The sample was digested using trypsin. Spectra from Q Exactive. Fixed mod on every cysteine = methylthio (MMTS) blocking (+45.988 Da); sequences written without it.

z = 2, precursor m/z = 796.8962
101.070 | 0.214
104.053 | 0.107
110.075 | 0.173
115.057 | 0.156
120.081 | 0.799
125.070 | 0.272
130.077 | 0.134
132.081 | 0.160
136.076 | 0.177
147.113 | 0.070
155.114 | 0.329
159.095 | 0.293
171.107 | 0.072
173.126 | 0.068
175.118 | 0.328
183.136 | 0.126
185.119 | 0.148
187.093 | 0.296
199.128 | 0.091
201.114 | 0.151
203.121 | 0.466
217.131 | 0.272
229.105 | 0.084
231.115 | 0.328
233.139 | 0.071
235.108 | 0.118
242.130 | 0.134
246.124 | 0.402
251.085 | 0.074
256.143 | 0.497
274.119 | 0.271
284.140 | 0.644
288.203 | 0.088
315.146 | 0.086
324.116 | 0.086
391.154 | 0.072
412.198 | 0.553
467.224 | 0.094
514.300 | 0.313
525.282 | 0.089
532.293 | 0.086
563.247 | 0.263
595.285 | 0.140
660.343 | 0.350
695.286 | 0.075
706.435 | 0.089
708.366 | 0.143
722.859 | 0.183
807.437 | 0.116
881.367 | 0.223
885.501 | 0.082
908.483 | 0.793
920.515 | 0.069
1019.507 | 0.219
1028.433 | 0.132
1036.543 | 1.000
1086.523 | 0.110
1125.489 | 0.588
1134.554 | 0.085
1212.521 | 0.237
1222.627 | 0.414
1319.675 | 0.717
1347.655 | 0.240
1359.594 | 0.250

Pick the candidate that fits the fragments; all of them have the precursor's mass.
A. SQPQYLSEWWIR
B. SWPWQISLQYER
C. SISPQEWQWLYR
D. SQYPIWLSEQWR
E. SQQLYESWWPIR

Result: B, SWPWQISLQYER. Matched ions (b and y): 2 for A, 10 for B, 1 for C, 1 for D and 2 for E.

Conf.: 0.99
Labelled peaks: immonium Q = 101.07, immonium Y = 136.08, y1 = 175.12, a2 = 246.12, b2 = 274.12, int PWQ = 412.20, y3 = 467.22, int PWQI = 525.28, y4 = 595.29, y10++ = 660.34, y5 = 708.37, y7 = 908.48, y8-NH3 = 1019.51, y8 = 1036.54, y9 = 1222.63, y10 = 1319.68